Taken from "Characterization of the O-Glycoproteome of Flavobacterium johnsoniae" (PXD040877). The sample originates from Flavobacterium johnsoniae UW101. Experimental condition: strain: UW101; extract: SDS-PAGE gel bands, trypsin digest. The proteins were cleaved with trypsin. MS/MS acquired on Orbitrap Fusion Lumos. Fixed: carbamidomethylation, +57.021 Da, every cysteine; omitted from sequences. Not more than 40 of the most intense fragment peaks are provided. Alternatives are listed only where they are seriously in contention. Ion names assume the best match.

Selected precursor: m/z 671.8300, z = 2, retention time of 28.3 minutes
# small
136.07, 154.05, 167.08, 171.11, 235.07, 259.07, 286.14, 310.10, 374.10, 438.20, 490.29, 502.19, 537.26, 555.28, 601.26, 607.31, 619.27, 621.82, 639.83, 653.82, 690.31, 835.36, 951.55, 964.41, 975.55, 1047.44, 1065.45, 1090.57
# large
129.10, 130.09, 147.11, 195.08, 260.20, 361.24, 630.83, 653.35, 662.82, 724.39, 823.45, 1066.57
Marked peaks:
y1 +K 147.11
y2 +L 260.20
y3 +T 361.24
y4 +E 490.29
y5 +Y 653.35
y6 +A 724.39
y7 +V 823.45
y8 +K 951.55
y9 +D 1066.57
y10^2 +M[+15.9949] 607.31
b5 619.27
b6 +A 690.31
y1-H2O 129.10
y1-NH3 130.09
b2-H2O 259.07
b3-H2O 374.10
b4-H2O 502.19
b5-CH4SO 555.28
b5-H2O 601.26
b7-H2O 835.36
b8-H2O 964.41
b9-H2O 1065.45
precursor-CH4SO^2 639.83
precursor-H2O^2 662.82
VA internal 171.11
imm. Y 136.07
Possible sequences:
1. [+42.0106]-SM[+15.9949]DKVAYETLK - 0.90
Modified residues: acetylation on the N-terminus and oxidation on M2; Chemical formula: C58H95N13O21S; Monoisotopic mass: 1341.6486 Da; Precursor mass error: -2.4 ppm; Cleavages seen: 10 of 10; Protein match: Lipid/polyisoprenoid-binding YceI-like domain-containing protein (Fjoh_1780, A5FJ04); Neutral mass: 1341.645 Da; Residues the ladder does not order: none